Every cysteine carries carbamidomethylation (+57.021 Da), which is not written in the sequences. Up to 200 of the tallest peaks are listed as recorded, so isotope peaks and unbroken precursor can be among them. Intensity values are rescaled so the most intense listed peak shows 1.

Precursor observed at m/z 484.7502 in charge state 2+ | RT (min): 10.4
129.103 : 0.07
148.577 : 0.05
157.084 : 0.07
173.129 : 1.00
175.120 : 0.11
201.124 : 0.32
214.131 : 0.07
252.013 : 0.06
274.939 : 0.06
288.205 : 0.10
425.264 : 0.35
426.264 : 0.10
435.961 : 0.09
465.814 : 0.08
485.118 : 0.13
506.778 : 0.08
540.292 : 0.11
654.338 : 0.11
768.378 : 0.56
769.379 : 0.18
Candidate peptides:
  SLNNN[Deamidated]HLR (fairly confident)
Monoisotopic mass: 967.4835 Da
Precursor error: +2.4 ppm
Matched intensity: 80%
From protein: Leucine-rich repeat-containing protein 57 (LRRC57, Q8N9N7)
Position in protein: 91-98
Residues the ladder does not order: S1-L2
Peak labels:
173.129	a2
175.120	y1
201.124	b2
288.205	y2
425.264	y3
426.264	y3 isotope
540.292	y4
654.338	y5
768.378	y6
769.379	y6 isotope

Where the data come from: The sample material stems from Homo sapiens. Fragment ions were generated by HCD.